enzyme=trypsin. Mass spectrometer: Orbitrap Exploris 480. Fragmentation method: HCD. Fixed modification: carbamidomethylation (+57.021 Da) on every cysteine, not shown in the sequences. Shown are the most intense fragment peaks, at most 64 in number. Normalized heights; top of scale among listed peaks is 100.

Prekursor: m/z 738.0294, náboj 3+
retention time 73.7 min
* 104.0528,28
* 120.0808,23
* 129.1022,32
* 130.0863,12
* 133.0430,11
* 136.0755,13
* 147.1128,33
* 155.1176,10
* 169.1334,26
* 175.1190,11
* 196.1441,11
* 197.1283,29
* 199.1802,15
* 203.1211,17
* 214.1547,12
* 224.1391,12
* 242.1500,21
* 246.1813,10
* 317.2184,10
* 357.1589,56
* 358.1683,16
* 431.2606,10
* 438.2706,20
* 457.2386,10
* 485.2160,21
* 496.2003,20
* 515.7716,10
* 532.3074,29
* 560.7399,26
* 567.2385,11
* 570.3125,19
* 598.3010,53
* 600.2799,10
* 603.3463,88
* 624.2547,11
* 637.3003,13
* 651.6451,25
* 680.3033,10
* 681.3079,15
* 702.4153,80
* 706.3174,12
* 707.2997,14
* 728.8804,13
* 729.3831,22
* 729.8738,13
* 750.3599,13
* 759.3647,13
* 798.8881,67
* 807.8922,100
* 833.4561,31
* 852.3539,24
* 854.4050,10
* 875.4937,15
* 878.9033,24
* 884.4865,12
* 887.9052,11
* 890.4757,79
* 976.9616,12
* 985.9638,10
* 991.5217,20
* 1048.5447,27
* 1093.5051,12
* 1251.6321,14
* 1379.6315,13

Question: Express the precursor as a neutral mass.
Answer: With 1.00728 as the proton mass, (m/z − 1.00728) × 3 = 2211.066 Da.

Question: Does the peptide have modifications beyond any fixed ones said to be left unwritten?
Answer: No modifications to list.

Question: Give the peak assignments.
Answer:
y1 +K: 147.1128
y2 +V: 246.1813
y3 +A: 317.2184
y4 +N: 431.2606
y5 +T: 532.3074
y6 +A: 603.3463
y7 +V: 702.4153
y8 +M: 833.4561
y9 +G: 890.4757
y10 +T: 991.5217
y11 +G: 1048.5447
y16++: 759.3647
y17++ +P: 807.8922
y18++ +C: 887.9052
y20++ +PV: 985.9638
b3 +AGI: 242.1500
b5 +PV: 438.2706
b6 +C: 598.3010
b11: 1093.5051
b15: 1379.6315
y1-H2O: 129.1022
y1-NH3: 130.0863
y11-H2O++: 515.7716
y16-H2O++: 750.3599
y17-H2O++: 798.8881
y18-H2O++: 878.9033
y20-H2O++: 976.9616
b3-H2O: 224.1391
a3: 214.1547
int(PV-CO): 169.1334
int(PV): 197.1283
int(PVC): 357.1589
int(PPEGD): 496.2003
int(PPEGDA): 567.2385
int(PVCPPE): 680.3033
imm. M: 104.0528
imm. C(cam): 133.0430

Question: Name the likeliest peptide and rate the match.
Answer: AGIPVCPPEGDAGTGMVATNAVK
Assignment confidence: secure, 99%

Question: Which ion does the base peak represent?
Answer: At m/z 807.8922 the ion is y17++, which denotes the last 17 residues (PPEGDAGTGMVATNAVK), charge 2+.

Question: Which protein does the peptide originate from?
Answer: Xylulose kinase (Xylulokinase) (BT_0350, Q8AAW2, Bacteroides thetaiotaomicron), residues 249 to 271; number of other genes with the same peptide: 22.

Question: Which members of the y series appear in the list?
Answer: y1, y2, y3, y4, y5, y6, y7, y8, y9, y10, y11, y16, y17, y18 and y20.